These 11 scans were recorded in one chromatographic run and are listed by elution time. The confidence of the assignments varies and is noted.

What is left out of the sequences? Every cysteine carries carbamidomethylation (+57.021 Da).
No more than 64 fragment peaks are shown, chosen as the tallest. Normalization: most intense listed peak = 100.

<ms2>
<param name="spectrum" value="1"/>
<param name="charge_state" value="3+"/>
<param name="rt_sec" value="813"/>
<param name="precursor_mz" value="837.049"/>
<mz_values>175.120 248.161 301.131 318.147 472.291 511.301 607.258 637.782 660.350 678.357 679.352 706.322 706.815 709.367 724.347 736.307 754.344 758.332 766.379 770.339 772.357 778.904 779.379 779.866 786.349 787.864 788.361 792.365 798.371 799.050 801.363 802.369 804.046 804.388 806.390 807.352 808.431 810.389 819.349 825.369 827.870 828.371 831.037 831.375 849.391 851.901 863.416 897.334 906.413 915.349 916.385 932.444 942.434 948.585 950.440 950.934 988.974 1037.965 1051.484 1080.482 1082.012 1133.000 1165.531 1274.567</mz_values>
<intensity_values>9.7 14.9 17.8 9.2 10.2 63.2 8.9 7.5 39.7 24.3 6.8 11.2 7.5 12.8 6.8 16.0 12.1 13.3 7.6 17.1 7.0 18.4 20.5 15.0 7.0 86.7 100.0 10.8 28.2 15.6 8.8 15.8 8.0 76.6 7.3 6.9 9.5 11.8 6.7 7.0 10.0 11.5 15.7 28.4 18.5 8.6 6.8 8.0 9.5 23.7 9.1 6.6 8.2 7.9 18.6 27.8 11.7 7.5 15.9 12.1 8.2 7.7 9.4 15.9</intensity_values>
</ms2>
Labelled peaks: y1+ +R (175.12) | y5+ (511.30) | y7+ +ES[Phospho] (807.35) | y8+ +V (906.41) | y18++ (1037.97) | y20+++ +SV (754.34) | b7+ (801.36) | b14++ (802.37) | b15++ +V (851.90) | y7-H3PO4+ (709.37) | y8-H3PO4+ (808.43) | y16-H3PO4++ (863.42) | y18-H3PO4++ (988.97) | y20-H3PO4++ (1082.01) | b3-H2O+ (318.15) | b17-H3PO4++ (950.93) | p-H3PO4+++ (804.39) | p-H2O+++ (831.04) | p-NH3+++ (831.38)
Interpretation: FTSVNHDAKEECGKVES[Phospho]PPAAR (fairly high)
Modified residues: phosphorylation on S17
Protein: E3 ubiquitin-protein ligase Praja-1 (Pja1, O55176)

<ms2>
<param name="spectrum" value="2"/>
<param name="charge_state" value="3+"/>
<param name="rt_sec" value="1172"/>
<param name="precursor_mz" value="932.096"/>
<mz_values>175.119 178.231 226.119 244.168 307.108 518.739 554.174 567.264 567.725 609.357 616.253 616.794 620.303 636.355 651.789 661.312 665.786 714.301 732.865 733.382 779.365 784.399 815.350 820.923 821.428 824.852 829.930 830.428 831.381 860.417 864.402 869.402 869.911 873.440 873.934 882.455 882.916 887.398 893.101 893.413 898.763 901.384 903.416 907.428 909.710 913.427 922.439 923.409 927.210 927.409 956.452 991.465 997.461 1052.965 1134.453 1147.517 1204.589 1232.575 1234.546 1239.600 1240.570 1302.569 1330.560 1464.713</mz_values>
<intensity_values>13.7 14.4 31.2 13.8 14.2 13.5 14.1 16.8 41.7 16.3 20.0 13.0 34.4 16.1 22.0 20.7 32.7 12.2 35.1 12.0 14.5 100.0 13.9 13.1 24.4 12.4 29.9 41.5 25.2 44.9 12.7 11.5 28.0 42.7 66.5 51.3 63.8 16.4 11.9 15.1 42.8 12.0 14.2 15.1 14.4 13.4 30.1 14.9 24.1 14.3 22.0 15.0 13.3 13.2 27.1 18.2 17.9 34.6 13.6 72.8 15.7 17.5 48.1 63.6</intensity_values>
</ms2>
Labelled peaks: y1+ +R (175.12) | y7+ (784.40) | y9+ +GD (956.45) | y12+ +PSV (1239.60) | y12++ (620.30) | y14+ +PQ (1464.71) | y14++ (732.87) | b10+ (1134.45) | b10++ (567.73) | b11++ +P (616.25) | b12+ +V (1330.56) | b12++ (665.79) | b13++ +P (714.30) | b8-H3PO4+ (779.37) | b10-H3PO4++ (518.74) | b11-H3PO4++ (567.26) | b12-H3PO4+ (1232.58) | b12-H3PO4++ (616.79) | a12+ (1302.57)
Interpretation: S[Phospho]RGSGHSQEQPVPQPSVGDPSAPQER (low); alternatively SRGS[Phospho]GHSQEQPVPQPSVGDPSAPQER (very low); alternatively SRGSGHS[Phospho]QEQPVPQPSVGDPSAPQER (very low)
Too few site-determining ions to place the modification firmly.
Protein: Caskin-2 (Caskin2, Q8VHK1)

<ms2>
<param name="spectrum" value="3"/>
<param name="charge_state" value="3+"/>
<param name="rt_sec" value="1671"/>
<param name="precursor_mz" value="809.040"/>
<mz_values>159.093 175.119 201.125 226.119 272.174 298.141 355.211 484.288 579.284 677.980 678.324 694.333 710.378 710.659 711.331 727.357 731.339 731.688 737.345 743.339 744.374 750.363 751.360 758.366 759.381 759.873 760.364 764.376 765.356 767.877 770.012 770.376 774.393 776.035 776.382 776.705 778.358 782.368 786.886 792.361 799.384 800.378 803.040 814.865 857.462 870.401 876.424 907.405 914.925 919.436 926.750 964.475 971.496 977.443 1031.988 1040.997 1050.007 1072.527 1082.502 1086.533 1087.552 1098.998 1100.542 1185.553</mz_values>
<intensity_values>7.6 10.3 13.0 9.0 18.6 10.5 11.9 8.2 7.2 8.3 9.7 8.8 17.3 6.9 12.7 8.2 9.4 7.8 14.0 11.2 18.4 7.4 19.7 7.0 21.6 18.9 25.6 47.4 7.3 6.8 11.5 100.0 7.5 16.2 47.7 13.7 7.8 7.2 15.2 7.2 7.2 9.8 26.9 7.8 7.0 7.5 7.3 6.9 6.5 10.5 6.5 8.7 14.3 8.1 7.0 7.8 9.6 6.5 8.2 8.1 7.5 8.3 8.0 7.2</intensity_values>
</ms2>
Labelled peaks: y4+ (484.29) | y6+ +ME (744.37) | y7+ +L (857.46) | y8+ +N (971.50) | y9+ +E (1100.54) | y16++ (977.44) | y18++ +DK (1099.00) | y6-NH3+ (727.36) | y18-H3PO4++ (1050.01) | a2+ (201.13) | p-H3PO4+++ (776.38) | p-H2O+++ (803.04)
Interpretation: EVDKNLKES[Phospho]SDENLMEHSLK (low); alternatively EVDKNLKESS[Phospho]DENLMEHSLK (low)
Too few site-determining ions to place the modification firmly.
Protein: Bone morphogenetic protein receptor type-2 (Bmpr2, O35607)

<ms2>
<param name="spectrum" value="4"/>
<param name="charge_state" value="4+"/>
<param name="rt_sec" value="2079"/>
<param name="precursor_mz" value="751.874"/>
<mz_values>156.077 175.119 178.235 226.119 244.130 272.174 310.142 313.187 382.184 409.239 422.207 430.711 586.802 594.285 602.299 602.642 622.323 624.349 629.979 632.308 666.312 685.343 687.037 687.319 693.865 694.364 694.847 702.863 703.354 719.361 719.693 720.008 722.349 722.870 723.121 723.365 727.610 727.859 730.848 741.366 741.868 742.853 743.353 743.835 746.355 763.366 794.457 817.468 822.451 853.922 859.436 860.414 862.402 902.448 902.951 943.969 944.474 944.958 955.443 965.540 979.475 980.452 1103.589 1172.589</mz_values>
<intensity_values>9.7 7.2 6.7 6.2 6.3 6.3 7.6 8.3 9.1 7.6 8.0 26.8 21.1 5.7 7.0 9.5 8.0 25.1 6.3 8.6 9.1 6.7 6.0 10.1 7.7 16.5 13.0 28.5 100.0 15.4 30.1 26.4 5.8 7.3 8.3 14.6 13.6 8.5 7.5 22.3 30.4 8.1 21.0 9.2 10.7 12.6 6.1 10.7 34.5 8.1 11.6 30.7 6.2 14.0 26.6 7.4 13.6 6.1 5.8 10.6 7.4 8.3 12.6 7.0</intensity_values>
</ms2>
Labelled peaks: y1+ +H (156.08) | y6+ (666.31) | y7+ +P (763.37) | y7++ (382.18) | y8+ +P (860.41) | y8++ (430.71) | y11+ +PSK (1172.59) | y11++ (586.80) | y14++ +PPD (741.37) | y16++ +PQ (853.92) | y17++ +P (902.45) | b6+ (624.35) | b8+ +PT (822.45) | b16++ (859.44) | y18-H3PO4++ (943.97) | b11-H3PO4+ (1103.59) | a8+ (794.46) | int. PPD (310.14) | int. PSK (313.19) | int. PPDPSK (622.32) | int. PPQPPD (632.31) | y14++ M+1 (741.87) | y17++ M+1 (902.95) | y18-H3PO4++ M+1 (944.47)
Interpretation: RPTTPAPTPTT[Phospho]PPQPPDPSKPPPGPMQH (medium); alternatively RPTTPAPTPT[Phospho]TPPQPPDPSKPPPGPMQH (very low)
Too few site-determining ions to place the modification firmly.
Protein: E3 ubiquitin-protein ligase PPP1R11 (Ppp1r11, A5A4Y9)

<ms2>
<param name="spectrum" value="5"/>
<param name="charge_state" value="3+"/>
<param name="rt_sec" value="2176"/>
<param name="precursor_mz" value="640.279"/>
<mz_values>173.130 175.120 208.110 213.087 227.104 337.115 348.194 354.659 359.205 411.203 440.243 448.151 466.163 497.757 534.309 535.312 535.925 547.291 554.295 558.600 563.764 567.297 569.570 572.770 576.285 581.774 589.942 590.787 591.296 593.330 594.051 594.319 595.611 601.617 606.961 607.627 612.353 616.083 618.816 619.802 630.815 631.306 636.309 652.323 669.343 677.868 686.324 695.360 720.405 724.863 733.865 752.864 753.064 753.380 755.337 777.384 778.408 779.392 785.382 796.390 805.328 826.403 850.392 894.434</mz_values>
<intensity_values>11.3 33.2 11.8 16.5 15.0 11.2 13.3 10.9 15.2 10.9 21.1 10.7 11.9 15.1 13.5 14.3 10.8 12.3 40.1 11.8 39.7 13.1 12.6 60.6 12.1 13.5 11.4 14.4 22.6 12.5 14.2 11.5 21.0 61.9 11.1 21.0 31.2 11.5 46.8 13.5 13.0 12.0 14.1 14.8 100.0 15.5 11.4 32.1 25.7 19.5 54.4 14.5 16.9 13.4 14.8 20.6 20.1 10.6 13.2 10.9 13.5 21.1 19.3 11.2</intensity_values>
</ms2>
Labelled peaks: y1+ +R (175.12) | y3+ +HQ (440.24) | y5+ +PD (652.32) | y7++ +RW (497.76) | y8++ +L (554.30) | y9++ +E (618.82) | y10++ +T (669.34) | y11++ +E (733.87) | y12++ +S (777.38) | y11-H2O++ (724.86) | p-H3PO4+++ (607.63)
Interpretation: [Gln->pyro-Glu]-QS[Phospho]SSETELRWPDHQR (medium); alternatively [Gln->pyro-Glu]-QSS[Phospho]SETELRWPDHQR (very low)
Too few site-determining ions to place the modification firmly.
Protein: cAMP-regulated phosphoprotein 21 (Arpp21, Q9DCB4)

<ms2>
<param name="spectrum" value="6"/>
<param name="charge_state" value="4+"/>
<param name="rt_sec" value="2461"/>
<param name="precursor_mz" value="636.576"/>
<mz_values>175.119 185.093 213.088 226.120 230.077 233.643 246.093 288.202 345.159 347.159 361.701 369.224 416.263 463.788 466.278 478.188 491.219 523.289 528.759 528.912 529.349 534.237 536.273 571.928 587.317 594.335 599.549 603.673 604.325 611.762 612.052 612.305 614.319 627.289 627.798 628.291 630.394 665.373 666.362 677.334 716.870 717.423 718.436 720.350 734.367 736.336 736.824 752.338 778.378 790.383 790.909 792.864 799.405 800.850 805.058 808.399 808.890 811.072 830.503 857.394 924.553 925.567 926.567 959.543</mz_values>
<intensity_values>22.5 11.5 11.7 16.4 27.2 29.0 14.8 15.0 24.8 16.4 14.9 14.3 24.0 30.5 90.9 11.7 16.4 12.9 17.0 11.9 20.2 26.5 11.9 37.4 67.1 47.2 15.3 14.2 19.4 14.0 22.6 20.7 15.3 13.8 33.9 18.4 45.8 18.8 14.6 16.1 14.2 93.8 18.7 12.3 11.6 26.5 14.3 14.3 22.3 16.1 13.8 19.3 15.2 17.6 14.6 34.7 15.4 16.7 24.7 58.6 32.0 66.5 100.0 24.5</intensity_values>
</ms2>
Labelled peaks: y1+ +R (175.12) | y2+ +I (288.20) | y3+ +Q (416.26) | y4+ +I (529.35) | y5+ +T (630.39) | y6+ +S (717.42) | y7+ +L (830.50) | y8+ +E (959.54) | y21+++ (778.38) | b15++ (792.86) | b15+++ (528.91) | b16++ +E (857.39) | b16+++ (571.93) | b22+++ (790.38) | b16-H3PO4++ (808.40)
Interpretation: IPNANVS[Phospho]GSHRGSVQELSTIQIR (low); alternatively IPNANVSGSHRGS[Phospho]VQELSTIQIR (very low); alternatively IPNANVSGS[Phospho]HRGSVQELSTIQIR (very low)
Too few site-determining ions to place the modification firmly.
Protein: A-type voltage-gated potassium channel KCND2 (Kcnd2, Q9Z0V2)

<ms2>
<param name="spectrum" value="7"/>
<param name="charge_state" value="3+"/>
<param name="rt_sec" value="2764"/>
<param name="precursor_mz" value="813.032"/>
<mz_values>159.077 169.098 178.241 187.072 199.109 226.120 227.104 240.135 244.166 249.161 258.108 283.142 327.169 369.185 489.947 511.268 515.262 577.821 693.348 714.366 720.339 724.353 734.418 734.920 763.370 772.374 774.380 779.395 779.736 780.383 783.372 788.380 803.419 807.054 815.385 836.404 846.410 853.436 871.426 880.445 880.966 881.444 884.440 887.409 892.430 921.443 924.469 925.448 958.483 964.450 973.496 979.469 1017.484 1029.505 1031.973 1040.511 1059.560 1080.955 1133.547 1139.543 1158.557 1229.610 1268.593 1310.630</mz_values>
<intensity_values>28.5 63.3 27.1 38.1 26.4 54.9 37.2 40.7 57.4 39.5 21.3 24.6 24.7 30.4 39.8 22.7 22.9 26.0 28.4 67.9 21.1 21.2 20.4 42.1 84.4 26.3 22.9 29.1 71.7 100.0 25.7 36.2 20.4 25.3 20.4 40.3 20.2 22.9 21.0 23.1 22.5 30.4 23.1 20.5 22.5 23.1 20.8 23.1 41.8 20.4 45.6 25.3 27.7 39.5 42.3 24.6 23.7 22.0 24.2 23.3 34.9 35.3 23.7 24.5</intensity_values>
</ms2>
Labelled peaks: y4+ (511.27) | y6+ +NY (788.38) | y8+ +GL (958.48) | y9+ +A (1029.51) | y9++ (515.26) | y10+ +E (1158.56) | y11+ +A (1229.61) | y14++ +TNL (779.40) | y19++ (1080.96) | y7-NH3+ (884.44) | y16-H3PO4++ (871.43) | y19-H3PO4++ (1031.97) | a2+ (249.16)
Interpretation: LYSSM[Oxidation]S[Phospho]DTNLAEAGLNYHAQR (low); alternatively LYSS[Phospho]M[Oxidation]SDTNLAEAGLNYHAQR (very low); alternatively LYS[Phospho]SM[Oxidation]SDTNLAEAGLNYHAQR (very low)
Too few site-determining ions to place the modification firmly.
Protein: Protein bassoon (Bsn, O88737)

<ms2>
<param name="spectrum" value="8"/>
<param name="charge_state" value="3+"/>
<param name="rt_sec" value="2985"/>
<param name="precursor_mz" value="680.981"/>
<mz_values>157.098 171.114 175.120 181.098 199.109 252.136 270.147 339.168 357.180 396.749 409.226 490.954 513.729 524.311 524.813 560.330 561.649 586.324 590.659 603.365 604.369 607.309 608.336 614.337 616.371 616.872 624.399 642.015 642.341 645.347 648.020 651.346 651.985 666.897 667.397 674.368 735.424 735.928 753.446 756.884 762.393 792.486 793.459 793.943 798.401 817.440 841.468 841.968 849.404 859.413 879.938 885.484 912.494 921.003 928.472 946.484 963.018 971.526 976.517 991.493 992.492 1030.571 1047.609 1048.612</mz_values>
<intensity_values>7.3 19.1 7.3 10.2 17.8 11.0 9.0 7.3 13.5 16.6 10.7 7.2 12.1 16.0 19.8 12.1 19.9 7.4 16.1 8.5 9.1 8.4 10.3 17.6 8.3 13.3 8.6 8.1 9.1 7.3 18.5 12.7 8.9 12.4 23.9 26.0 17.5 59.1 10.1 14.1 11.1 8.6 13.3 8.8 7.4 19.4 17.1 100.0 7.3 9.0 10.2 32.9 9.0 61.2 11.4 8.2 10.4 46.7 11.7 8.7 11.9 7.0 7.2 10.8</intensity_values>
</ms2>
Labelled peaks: y1+ +R (175.12) | y4+ +WVM[Oxidation] (607.31) | y6+ +PI (817.44) | y6++ (409.23) | y7+ +E (946.48) | y9++ +PK (586.32) | y12++ +PDE (756.88) | y6-CH4SO+ (753.45) | y7-H2O+ (928.47) | y10-NH3++ (642.34) | y13-H3PO4++ (798.40) | y14-H3PO4++ (879.94) | a2+ (157.10)
Interpretation: SPYT[Phospho]PDEPKEPIWVM[Oxidation]R (medium); alternatively S[Phospho]PYTPDEPKEPIWVM[Oxidation]R (very low)
Too few site-determining ions to place the modification firmly.
Protein: Amyloid-beta A4 precursor protein-binding family A member 1 (Apba1, B2RUJ5)

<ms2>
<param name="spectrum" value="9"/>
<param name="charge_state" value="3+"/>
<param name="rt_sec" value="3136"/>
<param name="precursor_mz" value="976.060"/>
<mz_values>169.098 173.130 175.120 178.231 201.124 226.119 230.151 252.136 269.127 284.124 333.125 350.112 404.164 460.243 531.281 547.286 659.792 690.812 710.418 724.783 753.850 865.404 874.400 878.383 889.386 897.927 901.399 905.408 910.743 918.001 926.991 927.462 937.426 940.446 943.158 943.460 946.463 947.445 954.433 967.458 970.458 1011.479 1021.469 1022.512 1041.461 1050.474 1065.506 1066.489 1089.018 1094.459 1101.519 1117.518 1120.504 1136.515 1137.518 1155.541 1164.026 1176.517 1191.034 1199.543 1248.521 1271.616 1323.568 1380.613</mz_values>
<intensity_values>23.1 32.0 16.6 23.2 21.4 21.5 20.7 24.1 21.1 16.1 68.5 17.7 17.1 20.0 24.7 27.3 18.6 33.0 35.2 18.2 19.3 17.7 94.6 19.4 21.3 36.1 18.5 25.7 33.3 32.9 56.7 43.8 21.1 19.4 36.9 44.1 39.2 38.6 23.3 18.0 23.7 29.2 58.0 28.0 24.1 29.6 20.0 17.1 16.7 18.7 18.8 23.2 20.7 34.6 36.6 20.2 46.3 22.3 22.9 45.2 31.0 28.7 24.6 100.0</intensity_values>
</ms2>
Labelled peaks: y5+ (547.29) | y8+ +PDD (874.40) | y9+ +F (1021.47) | y12+ +PFD (1380.61) | y12++ (690.81) | b3+ +M[Oxidation]GQ (333.13) | b4+ +A (404.16) | y2-NH3+ (201.12) | y19-H3PO4++ (1050.47) | y23-H3PO4++ (1248.52) | b3-CH4SO+ (269.13) | b14-H3PO4++ (724.78)
Interpretation: M[Oxidation]GQAGS[Phospho]TIS[Phospho]NSHAQPFDFPDDSQNAK (very low); alternatively M[Oxidation]GQAGS[Phospho]TISNS[Phospho]HAQPFDFPDDSQNAK (very low); alternatively M[Oxidation]GQAGST[Phospho]IS[Phospho]NSHAQPFDFPDDSQNAK (very low); alternatively M[Oxidation]GQAGST[Phospho]ISNS[Phospho]HAQPFDFPDDSQNAK (very low)
Too few site-determining ions to place the modification firmly.

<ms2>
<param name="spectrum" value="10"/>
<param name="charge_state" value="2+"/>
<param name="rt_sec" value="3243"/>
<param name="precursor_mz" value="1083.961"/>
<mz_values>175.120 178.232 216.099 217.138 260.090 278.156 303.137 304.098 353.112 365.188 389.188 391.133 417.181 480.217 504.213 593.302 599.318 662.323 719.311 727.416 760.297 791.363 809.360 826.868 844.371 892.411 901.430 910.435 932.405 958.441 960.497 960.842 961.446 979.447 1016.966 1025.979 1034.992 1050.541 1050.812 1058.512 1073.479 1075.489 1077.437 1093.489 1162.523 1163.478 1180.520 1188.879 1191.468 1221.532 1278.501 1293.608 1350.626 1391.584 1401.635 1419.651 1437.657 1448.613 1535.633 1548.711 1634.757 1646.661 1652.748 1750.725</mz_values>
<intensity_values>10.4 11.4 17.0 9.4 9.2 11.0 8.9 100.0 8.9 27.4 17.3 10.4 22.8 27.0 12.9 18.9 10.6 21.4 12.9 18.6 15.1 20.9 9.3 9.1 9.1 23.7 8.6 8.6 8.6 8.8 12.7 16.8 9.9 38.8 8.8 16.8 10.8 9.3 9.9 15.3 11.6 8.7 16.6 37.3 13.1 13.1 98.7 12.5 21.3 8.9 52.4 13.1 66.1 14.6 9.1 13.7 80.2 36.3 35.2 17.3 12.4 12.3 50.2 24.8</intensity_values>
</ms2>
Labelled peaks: y2+ +MK (278.16) | y3+ +S (365.19) | y4+ +D (480.22) | y5+ +L (593.30) | y6+ +S[Phospho] (760.30) | y9+ +STE (1077.44) | y10+ +N (1191.47) | y11+ +S (1278.50) | y12+ +L (1391.58) | y13+ +G (1448.61) | y14+ +S (1535.63) | y16+ +SQ (1750.73) | y17++ +I (932.41) | b3+ +GDM (304.10) | b4+ +I (417.18) | b5+ +S (504.21) | b7+ +QS (719.31) | y6-H3PO4+ (662.32) | y7-H3PO4+ (791.36) | y8-H3PO4+ (892.41) | y9-H3PO4+ (979.45) | y10-H3PO4+ (1093.49) | y11-H3PO4+ (1180.52) | y12-H3PO4+ (1293.61) | y13-H3PO4+ (1350.63) | y14-H3PO4+ (1437.66) | y15-NH3+ (1646.66) | y16-H3PO4+ (1652.75) | y16-H3PO4++ (826.87) | b10-H2O+ (958.44) | b11-NH3+ (1073.48) | a4+ (389.19) | int. SQ (216.10)
Interpretation: GDMISQSGLSNSTES[Phospho]LDSMK (high)
Modified residues: phosphorylation on S15
Protein: Disks large-associated protein 1 (Dlgap1, Q9D415)

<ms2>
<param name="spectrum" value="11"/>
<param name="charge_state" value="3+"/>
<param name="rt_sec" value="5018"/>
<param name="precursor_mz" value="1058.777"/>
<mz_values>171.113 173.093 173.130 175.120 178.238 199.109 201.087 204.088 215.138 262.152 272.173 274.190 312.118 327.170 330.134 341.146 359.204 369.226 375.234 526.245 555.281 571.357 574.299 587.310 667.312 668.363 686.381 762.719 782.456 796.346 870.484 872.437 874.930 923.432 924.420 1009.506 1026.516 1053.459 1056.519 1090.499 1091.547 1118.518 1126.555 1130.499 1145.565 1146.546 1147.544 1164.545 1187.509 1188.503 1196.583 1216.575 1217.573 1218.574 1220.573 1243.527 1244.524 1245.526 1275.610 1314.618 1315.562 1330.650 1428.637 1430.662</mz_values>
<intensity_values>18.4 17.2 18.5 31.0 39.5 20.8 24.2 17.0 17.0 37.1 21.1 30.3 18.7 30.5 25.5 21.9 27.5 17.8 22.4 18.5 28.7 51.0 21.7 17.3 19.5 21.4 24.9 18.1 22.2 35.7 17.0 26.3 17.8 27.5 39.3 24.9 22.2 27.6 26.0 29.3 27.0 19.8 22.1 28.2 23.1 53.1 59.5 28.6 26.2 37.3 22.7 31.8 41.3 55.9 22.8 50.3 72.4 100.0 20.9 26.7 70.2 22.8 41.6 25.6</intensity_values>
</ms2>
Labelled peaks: y1+ +R (175.12) | y2+ +V (274.19) | y5+ +DYD (667.31) | y6+ +E (796.35) | y7+ +Q (924.42) | y8+ +E (1053.46) | y10+ +DF (1315.56) | b2+ +AV (171.11) | b9+ (1091.55) | b10+ +E (1220.57) | b20-H2O++ (1245.53)
Interpretation: AVLMIRT[Phospho]PEELEDDS[Phospho]DFEQEDYDVR (fairly high)
Modified residues: phosphorylation on T7 and phosphorylation on S15
Protein: Catenin alpha-2 (Ctnna2, Q61301)

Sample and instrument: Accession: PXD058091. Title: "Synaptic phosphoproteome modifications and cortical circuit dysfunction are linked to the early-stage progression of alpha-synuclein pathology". organism=Mus musculus. Digestion protease: trypsin. Measured on Orbitrap Fusion Lumos (HCD).